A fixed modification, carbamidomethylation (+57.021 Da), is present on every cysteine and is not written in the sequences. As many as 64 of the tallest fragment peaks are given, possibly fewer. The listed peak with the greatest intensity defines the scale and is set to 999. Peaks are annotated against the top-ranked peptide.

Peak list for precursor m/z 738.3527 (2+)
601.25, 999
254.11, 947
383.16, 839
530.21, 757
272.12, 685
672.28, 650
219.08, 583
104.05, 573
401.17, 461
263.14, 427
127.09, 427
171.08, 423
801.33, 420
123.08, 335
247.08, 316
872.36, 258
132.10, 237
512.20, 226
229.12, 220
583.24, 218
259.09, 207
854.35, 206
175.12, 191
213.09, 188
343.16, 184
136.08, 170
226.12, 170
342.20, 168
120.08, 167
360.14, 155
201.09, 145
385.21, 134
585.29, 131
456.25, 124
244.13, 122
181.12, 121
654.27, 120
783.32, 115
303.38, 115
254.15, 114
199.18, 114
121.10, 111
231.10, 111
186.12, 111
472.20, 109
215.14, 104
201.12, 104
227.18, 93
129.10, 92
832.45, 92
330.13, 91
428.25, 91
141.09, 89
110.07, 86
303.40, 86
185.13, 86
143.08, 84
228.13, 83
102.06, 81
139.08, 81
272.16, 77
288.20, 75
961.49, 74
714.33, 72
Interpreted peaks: 601.25 b6, 254.11 b3-H2O, 383.16 b4-H2O, 530.21 b5, 272.12 b3, 672.28 b7, 219.08 internal DM-CO, 104.05 imm(M), 401.17 b4, 263.14 y2, 171.08 b2, 801.33 b8, 247.08 internal DM, 872.36 b9, 132.10 y1, 512.20 b5-H2O, 229.12 internal ID, 583.24 b6-H2O, 259.09 internal EE, 854.35 b9-H2O, 213.09 internal TE-H2O, 343.16 internal AAEA, 342.20 internal LID, 360.14 internal TEE, 201.09 internal EA, 385.21 internal AEAL, 244.13 a3, 654.27 b7-H2O, 783.32 b8-H2O, 199.18 internal LI-CO, 231.10 internal TE, 201.12 internal ID-CO, 227.18 internal LI, 330.13 internal EEA, 185.13 internal AL, 143.08 a2, 102.06 imm(E)
Hits:
  [Formyl]-AATEEAAEALIDML: probable
Calculated monoisotopic mass: 1474.6861 Da
Error: +3.2 ppm
Intensity explained: 77%
Bond coverage: 10 of 13
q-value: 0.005
Measured neutral mass: 1474.691 Da

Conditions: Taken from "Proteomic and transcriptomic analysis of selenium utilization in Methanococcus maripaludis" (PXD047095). The biological source of the sample is Methanococcus maripaludis. Cell pellets lysed in urea/thiourea, reduced with DTT, alkylated with iodoacetamide, trypsin digested, ZipTip C18 desalted; nanoLC on Acclaim PepMap C18 with label-free DDA on a Q Exactive HF via NanoMate. Conditions of this sample: strain: JJ (DSM 2067); genome: CP026606; material: cells; medium: McSe medium. Peptides were produced with trypsin as the protease. Spectra were acquired by HCD fragmentation.